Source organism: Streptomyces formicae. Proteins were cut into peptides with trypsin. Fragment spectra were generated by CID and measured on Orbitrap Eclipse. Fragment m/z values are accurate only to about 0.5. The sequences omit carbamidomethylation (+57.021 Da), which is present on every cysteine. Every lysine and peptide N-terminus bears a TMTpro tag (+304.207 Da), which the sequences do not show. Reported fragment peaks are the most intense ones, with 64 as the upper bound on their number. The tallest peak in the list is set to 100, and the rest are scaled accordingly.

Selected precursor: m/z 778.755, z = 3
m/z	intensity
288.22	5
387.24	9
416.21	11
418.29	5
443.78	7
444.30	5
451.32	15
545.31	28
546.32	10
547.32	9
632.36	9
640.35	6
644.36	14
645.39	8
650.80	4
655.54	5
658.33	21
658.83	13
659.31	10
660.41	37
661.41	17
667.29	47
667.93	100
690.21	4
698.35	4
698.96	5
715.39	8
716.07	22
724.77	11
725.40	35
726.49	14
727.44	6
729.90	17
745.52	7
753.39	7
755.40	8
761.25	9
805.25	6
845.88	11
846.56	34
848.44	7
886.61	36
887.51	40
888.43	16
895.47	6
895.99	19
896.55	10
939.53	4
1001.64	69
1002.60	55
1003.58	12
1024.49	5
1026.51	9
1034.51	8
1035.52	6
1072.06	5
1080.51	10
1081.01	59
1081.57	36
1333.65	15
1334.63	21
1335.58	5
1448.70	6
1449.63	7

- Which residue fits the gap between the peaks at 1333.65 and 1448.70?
  Taking the difference yields 115.05, in agreement with aspartate (D), residue mass 115.03.

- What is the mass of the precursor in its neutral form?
  The m/z less the proton mass (1.00728), all multiplied by 3, is 2333.243 Da.

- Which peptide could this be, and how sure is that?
  IELLLDPDSFNEVEQLR
ID confidence: 0.99
Not ruled out: n/a

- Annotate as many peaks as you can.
  288.22 y2 | 416.21 y3 | 545.31 y4 | 644.36 y5 | 887.51 y7 | 1034.51 y8 | 1333.65 y11 | 667.29 y11^2+ | 1448.70 y12 | 418.29 b1 | 660.41 b3 | 886.61 b5 | 1001.64 b6 | 650.80 b9^2+ | 845.88 b12^2+ | 895.47 b13^2+ | 1024.49 b15^2+ | 1081.01 b16^2+ | 755.40 y6-H2O | 658.33 y11-H2O^2+ | 715.39 b10-H2O^2+ | 632.36 a3 | 745.52 a4 | 387.24 y6^2+ or b4^2+ | 724.77 y12^2+ or b10^2+ | 546.32 y4 isotope | 661.41 b3 isotope | 888.43 y7 isotope | 1002.60 b6 isotope | 1035.52 y8 isotope | 1449.63 y12 isotope

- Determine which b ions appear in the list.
  b1, b3, b5, b6, b9, b12, b13, b15 and b16.

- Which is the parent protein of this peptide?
  Acetyl-coenzyme A carboxyl transferase alpha chain (KY5_5712, A0A291QG11), residues 58 to 74.

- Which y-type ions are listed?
  y2, y3, y4, y5, y7, y8, y11 and y12.

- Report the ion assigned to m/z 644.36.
  That peak, m/z 644.36, is y5: the last 5 residues (VEQLR), charge 1+.